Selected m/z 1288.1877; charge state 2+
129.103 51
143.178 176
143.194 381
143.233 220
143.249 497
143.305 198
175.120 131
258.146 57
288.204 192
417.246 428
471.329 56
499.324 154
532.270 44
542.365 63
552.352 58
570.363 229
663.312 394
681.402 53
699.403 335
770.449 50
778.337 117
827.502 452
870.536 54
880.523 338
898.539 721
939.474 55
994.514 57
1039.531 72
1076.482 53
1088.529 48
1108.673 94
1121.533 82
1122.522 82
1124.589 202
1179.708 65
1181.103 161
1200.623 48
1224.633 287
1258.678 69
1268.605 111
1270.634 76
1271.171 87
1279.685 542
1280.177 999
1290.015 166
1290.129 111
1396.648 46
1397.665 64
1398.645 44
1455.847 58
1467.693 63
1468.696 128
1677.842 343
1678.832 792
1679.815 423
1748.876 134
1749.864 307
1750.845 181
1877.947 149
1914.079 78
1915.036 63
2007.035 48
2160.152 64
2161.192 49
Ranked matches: {"KSIGLAEKAPIAQFSQKDMDELR": "50%", "KSIGLAEKAPIAQFSQKDMDEIR": "50%"}
Measured neutral mass: 2574.361 Da
Fragment assignments for the leading candidate:
129.103 51 n/a
143.178 176 n/a
143.194 381 n/a
143.233 220 n/a
143.249 497 n/a
143.305 198 n/a
175.120 131 y1
258.146 57 int. EK
288.204 192 y2
417.246 428 y3
471.329 56 a5
499.324 154 b5
532.270 44 y4
542.365 63 a6
552.352 58 b6-H2O
570.363 229 b6
663.312 394 y5
681.402 53 b7-H2O
699.403 335 b7
770.449 50 n/a
778.337 117 y6
827.502 452 b8
870.536 54 n/a
880.523 338 b9-H2O
898.539 721 b9
939.474 55 n/a
994.514 57 y17-H2O++
1039.531 72 n/a
1076.482 53 n/a
1088.529 48 n/a
1108.673 94 b11
1121.533 82 y9
1122.522 82 n/a
1124.589 202 n/a
1179.708 65 b12
1181.103 161 n/a
1200.623 48 n/a
1224.633 287 n/a
1258.678 69 n/a
1268.605 111 y10
1270.634 76 n/a
1271.171 87 n/a
1279.685 542 prec-NH3++
1280.177 999 prec-NH3++ isotope
1290.015 166 n/a
1290.129 111 n/a
1396.648 46 y11
1397.665 64 n/a
1398.645 44 n/a
1455.847 58 n/a
1467.693 63 y12
1468.696 128 n/a
1677.842 343 y14
1678.832 792 n/a
1679.815 423 n/a
1748.876 134 y15
1749.864 307 n/a
1750.845 181 n/a
1877.947 149 n/a
1914.079 78 n/a
1915.036 63 n/a
2007.035 48 n/a
2160.152 64 n/a
2161.192 49 n/a

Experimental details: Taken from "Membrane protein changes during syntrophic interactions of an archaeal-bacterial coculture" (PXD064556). The study's record names Nitratidesulfovibrio vulgaris str. Hildenborough and Methanococcus maripaludis S2. Conditions of this sample: treatment: monoculture; material: whole cells; medium: CCMA medium, anaerobic, 37 °C; time: stationary phase. Enzymatic digestion was performed using trypsin. Acquisition: HCD on Orbitrap Exploris 480.